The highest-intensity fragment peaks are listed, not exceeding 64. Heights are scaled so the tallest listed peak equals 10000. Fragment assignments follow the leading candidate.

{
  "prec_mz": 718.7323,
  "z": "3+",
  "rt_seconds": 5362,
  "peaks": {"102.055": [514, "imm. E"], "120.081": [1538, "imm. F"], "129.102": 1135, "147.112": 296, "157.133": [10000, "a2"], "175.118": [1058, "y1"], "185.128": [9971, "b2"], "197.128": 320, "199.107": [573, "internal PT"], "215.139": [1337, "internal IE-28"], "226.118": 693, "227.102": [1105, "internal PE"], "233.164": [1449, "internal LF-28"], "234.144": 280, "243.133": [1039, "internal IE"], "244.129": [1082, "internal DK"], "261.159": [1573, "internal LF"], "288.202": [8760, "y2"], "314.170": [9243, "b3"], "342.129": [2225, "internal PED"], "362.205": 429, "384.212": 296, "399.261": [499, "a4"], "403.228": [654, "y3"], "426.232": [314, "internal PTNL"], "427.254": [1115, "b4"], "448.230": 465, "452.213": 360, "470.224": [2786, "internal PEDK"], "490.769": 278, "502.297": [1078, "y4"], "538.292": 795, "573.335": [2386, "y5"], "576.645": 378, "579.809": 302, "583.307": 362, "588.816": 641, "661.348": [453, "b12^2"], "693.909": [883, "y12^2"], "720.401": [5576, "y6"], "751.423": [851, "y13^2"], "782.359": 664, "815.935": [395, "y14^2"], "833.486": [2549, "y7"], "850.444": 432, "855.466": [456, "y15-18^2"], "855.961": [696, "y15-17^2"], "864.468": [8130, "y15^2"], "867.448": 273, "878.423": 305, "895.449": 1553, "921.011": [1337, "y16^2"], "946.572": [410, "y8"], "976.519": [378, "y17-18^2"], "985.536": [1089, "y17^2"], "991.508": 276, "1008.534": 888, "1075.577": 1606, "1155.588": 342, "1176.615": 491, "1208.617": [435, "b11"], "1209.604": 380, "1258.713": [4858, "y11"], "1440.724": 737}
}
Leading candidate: AIELPEDKPTNLLFAVDIR 99%
Backbone bonds with an ion: 15 of 18
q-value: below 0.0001
Precursor neutral mass: 2153.175 Da
Order taken from the database: A1-I2, P9-N11

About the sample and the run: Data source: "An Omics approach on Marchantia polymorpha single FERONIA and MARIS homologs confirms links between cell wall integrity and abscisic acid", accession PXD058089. Sample origin: Marchantia polymorpha. The protease used was trypsin. Fragmentation by HCD; spectra measured on Q Exactive Plus.